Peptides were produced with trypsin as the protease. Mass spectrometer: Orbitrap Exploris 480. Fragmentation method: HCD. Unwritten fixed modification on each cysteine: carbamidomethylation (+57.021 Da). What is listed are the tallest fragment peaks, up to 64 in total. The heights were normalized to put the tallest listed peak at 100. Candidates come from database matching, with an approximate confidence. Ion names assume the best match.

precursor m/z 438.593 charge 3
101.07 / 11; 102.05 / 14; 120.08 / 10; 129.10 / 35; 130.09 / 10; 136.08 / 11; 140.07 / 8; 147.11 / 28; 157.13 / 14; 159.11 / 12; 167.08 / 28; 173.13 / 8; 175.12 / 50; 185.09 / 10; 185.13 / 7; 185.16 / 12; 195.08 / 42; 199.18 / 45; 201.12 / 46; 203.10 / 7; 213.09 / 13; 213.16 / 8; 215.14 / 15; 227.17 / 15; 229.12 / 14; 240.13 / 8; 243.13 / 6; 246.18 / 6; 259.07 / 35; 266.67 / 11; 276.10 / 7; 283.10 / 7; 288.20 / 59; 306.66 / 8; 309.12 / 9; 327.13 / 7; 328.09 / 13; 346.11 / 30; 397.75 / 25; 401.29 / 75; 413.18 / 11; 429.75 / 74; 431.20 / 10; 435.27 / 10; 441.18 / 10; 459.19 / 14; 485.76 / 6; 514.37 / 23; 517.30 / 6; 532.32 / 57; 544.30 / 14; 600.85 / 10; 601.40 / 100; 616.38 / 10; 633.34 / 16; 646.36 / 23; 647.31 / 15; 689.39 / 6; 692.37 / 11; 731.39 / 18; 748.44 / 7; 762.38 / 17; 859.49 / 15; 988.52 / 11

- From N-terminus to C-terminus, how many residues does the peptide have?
  12 residues long.

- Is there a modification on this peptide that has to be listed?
  The answer is no.

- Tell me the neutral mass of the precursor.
  A neutral mass of 1312.757 Da follows from (m/z − 1.00728) × 3.

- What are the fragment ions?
  m/z 102.05: immonium E
m/z 129.10: y(1)-18
m/z 130.09: y(1)-17
m/z 147.11: y(1)
m/z 159.11: y(3)^2+
m/z 199.18: a(2)
m/z 227.17: b(2)
m/z 246.18: y(2)
m/z 485.76: y(9)-18^2+
m/z 517.30: y(5)
m/z 544.30: y(10)^2+
m/z 600.85: y(11)^2+
m/z 731.39: y(7)
m/z 859.49: y(8)
m/z 988.52: y(9)

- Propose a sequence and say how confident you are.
  ILVEKDVEAAVK (prob. 0.99)